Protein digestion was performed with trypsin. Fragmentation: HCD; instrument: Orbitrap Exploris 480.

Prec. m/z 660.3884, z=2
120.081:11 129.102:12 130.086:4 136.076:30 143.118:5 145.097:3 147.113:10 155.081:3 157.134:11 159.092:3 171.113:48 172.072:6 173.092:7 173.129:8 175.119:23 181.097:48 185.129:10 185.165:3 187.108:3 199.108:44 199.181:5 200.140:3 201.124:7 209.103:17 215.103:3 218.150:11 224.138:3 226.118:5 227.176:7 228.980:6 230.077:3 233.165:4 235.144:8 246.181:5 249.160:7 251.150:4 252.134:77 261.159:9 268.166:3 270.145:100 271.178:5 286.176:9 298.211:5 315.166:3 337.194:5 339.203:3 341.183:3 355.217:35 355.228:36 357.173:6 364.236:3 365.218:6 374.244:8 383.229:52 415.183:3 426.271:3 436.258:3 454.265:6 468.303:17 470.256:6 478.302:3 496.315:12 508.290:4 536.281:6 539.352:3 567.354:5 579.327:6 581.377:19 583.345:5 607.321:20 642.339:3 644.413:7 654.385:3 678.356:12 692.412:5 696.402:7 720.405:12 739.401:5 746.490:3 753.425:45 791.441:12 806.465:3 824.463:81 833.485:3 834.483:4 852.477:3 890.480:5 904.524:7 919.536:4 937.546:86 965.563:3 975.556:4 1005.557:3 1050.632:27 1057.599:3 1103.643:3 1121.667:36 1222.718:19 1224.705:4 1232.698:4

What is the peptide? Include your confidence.
PTAILAGDLLHAK
Certainty: 99%

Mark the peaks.
ion	m/z
b3	270.145
y9	937.546
y8	824.463
b3-H2O	252.134
b4	383.229
b2-H2O	181.097
a2	171.113
y7	753.425
b2	199.108
y11	1121.667
y10	1050.632
y12	1222.718
y5	581.377
HA internal	209.103
b5	496.315
y1-H2O	129.102
AI-CO internal	157.134
y2	218.150
y1	147.113
AI internal	185.129
TAI internal	286.176
y2-NH3	201.124
y6	696.402
TA internal	173.092
IL internal	227.176
b4-H2O	365.218
IL-CO internal	199.181
AIL internal	298.211
b6	567.354
b8	739.401
y1-NH3	130.086
LH internal	251.150
y9-H2O	919.536
b5-H2O	478.302
TA-CO internal	145.097
LLH internal	364.236
TA-H2O internal	155.081
b9	852.477
y2-H2O	200.140
b10	965.563
a6	539.352
TAI-H2O internal	268.166

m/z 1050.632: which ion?
At m/z 1050.632: y10, corresponding to the last 10 residues (ILAGDLLHAK), charge 1+.

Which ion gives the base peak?
The ion b3 accounts for m/z 270.145: the first 3 residues (PTA), charge 1+.

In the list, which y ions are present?
y1, y2, y5, y6, y7, y8, y9, y10, y11 and y12.

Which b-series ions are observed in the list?
b2, b3, b4, b5, b6, b8, b9 and b10.